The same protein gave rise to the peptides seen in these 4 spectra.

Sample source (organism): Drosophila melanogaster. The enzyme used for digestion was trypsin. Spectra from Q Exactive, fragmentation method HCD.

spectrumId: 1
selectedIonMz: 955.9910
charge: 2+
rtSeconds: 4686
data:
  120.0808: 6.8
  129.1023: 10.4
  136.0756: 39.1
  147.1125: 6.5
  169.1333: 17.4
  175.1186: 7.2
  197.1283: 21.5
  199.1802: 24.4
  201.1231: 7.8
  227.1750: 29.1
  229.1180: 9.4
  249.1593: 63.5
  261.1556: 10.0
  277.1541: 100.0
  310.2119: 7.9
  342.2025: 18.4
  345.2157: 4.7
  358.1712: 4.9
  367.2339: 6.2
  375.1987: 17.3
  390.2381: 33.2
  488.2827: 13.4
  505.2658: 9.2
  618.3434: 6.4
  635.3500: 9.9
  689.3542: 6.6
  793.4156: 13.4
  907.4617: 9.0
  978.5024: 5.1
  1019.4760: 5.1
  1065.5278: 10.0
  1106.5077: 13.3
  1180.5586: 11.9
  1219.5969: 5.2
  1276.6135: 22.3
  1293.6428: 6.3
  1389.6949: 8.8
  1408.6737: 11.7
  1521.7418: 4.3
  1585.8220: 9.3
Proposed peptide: LYLIDLDSANGTFLNNK
Confidence in the match: fairly confident, 90%
Close rivals: none
Peak identities: 147.1125 [y1 +K], 261.1556 [y2 +N], 375.1987 [y3 +N], 488.2827 [y4 +L], 635.3500 [y5 +F], 793.4156 [y7 +GT], 907.4617 [y8 +N], 978.5024 [y9 +A], 1065.5278 [y10 +S], 1180.5586 [y11 +D], 1293.6428 [y12 +L], 1408.6737 [y13 +D], 1521.7418 [y14 +I], 277.1541 [b2 +LY], 390.2381 [b3 +L], 618.3434 [b5 +ID], 129.1023 [y1-H2O], 358.1712 [y3-NH3], 1276.6135 [y12-NH3], 249.1593 [a2], 199.1802 [internal LI-CO], 201.1231 [internal ID-CO], 227.1750 [internal LI], 229.1180 [internal ID], 342.2025 [internal LID], 505.2658 [internal YLID], 120.0808 [immonium F], 136.0756 [immonium Y]

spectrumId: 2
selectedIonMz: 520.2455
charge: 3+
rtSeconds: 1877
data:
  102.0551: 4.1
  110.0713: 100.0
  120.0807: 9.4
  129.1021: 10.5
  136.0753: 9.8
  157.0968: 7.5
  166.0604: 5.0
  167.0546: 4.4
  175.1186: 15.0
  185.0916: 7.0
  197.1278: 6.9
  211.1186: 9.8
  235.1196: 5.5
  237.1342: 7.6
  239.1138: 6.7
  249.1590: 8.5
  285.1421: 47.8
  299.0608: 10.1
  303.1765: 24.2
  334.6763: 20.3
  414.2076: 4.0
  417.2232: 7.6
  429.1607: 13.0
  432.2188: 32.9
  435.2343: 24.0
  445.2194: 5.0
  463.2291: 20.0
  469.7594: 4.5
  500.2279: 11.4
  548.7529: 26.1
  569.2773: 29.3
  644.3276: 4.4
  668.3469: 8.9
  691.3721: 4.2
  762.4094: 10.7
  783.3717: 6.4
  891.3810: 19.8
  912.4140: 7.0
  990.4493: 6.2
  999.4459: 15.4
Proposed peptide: [-17.0265]-QLTHPSEDVHEQR
Confidence in the match: confident, 99%
Close rivals: none
Peak identities: 175.1186 [y1 +R], 303.1765 [y2 +Q], 432.2188 [y3 +E], 569.2773 [y4 +H], 285.1421 [y4^2+], 668.3469 [y5 +V], 334.6763 [y5^2+], 783.3717 [y6 +D], 912.4140 [y7 +E], 999.4459 [y8 +S], 500.2279 [y8^2+], 548.7529 [y9^2+ +P], 463.2291 [b4], 891.3810 [b8], 990.4493 [b9 +V], 414.2076 [y3-H2O], 445.2194 [b4-H2O], 197.1278 [a2], 435.2343 [a4], 157.0968 [internal PS-CO], 185.0916 [internal PS], 211.1186 [internal TH-CO], 235.1196 [internal HP], 237.1342 [internal VH], 239.1138 [internal TH], 429.1607 [internal PSED], 102.0551 [immonium E], 110.0713 [immonium H]

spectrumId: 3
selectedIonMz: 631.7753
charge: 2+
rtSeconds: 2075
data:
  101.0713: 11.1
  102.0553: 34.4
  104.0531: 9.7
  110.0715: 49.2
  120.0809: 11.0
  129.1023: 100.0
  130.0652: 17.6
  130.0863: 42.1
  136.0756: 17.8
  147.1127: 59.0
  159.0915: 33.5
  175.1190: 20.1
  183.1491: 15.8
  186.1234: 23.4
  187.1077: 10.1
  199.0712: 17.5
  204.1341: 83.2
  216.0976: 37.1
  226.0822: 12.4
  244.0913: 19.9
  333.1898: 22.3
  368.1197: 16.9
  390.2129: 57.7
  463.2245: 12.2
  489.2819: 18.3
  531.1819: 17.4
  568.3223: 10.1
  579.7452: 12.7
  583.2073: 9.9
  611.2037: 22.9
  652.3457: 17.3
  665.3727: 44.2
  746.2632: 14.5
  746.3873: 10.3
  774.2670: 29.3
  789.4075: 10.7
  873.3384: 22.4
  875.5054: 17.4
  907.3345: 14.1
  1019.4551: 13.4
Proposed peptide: NEDDHYVWGK
Confidence in the match: confident, 99%
Close rivals: none
Peak identities: 147.1127 [y1 +K], 204.1341 [y2 +G], 390.2129 [y3 +W], 489.2819 [y4 +V], 652.3457 [y5 +Y], 789.4075 [y6 +H], 1019.4551 [y8 +DD], 244.0913 [b2 +NE], 611.2037 [b5 +DDH], 774.2670 [b6 +Y], 873.3384 [b7 +V], 129.1023 [y1-H2O], 130.0863 [y1-NH3], 186.1234 [y2-H2O], 187.1077 [y2-NH3], 226.0822 [b2-H2O], 216.0976 [a2], 583.2073 [a5], 368.1197 [internal DDH], 531.1819 [internal DDHY], 102.0553 [immonium E], 110.0715 [immonium H], 136.0756 [immonium Y], 159.0915 [immonium W]

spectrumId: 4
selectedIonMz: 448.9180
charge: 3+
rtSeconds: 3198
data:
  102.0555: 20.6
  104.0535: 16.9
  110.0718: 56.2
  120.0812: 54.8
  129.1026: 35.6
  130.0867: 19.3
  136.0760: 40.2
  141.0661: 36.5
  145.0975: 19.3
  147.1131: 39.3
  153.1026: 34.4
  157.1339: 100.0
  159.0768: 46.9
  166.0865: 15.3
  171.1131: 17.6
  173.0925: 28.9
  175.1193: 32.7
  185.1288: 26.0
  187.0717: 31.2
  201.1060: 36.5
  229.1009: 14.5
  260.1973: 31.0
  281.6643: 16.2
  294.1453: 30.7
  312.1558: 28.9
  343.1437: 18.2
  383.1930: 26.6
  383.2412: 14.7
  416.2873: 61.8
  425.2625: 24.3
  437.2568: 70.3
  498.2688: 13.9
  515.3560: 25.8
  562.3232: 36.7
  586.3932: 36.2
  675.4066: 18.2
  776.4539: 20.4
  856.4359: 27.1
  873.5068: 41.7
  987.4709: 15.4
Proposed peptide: GETALPTLHIHR
Confidence in the match: confident, 99%
Close rivals: none
Peak identities: 175.1193 [y1 +R], 425.2625 [y3 +IH], 562.3232 [y4 +H], 281.6643 [y4^2+], 675.4066 [y5 +L], 776.4539 [y6 +T], 873.5068 [y7 +P], 437.2568 [y7^2+], 187.0717 [b2 +GE], 159.0768 [a2], 102.0555 [immonium E], 110.0718 [immonium H]

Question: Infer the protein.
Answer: RE68879p (Dmel\CG17168, Q9W5Q1).

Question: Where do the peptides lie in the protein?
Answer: QLTHPSEDVHEQR (87-99), NEDDHYVWGK (218-227), GETALPTLHIHR (288-299), LYLIDLDSANGTFLNNK (348-364).

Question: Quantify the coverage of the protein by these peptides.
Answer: 52 of 421 residues (12%).